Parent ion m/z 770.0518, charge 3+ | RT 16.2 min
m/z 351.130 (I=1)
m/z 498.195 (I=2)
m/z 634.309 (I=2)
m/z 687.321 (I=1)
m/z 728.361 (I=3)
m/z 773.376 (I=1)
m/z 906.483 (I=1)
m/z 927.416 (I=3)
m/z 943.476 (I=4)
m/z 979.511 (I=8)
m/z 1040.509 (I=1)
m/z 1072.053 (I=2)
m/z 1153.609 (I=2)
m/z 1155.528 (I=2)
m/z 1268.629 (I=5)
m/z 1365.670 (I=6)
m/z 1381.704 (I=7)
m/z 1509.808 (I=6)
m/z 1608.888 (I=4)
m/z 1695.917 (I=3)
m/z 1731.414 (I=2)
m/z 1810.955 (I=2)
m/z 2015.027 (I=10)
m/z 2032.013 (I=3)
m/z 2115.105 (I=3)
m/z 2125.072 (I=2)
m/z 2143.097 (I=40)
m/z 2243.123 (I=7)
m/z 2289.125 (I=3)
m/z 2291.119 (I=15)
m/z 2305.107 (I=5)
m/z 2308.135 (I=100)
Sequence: VAAKKDDQSPLDIKVSDFGQM(+15.99) (firm)
Molecular formula: C99H162N26O35S
Calculated mass: 2307.1417 Da
Precursor error: -3.5 ppm
Explained intensity: 83%
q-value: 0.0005
From protein: Microtubule-associated protein 2 (Map2, P15146)
Stretches of unproven order: V1-S9
Identified fragments: {"y3": 351.130, "y4": 498.195, "y8": 927.416, "b9": 943.476, "b18++": 979.511, "b10": 1040.509, "b20++": 1072.053, "b11": 1153.609, "y10": 1155.528, "b12": 1268.629, "y12": 1365.670, "b13": 1381.704, "b14": 1509.808, "b15": 1608.888, "b16": 1695.917, "b17": 1810.955, "b19": 2015.027, "a20": 2115.105, "b20-H2O": 2125.072, "b20": 2143.097, "precursor": 2308.135}

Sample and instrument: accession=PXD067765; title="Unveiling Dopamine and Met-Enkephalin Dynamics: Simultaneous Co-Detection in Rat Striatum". The material is from Rattus norvegicus. Experimental condition: material: striatal slice releasate; extract: C18 microbead capture. Undigested sample; no protease applied. The data come from timsTOF Pro 2.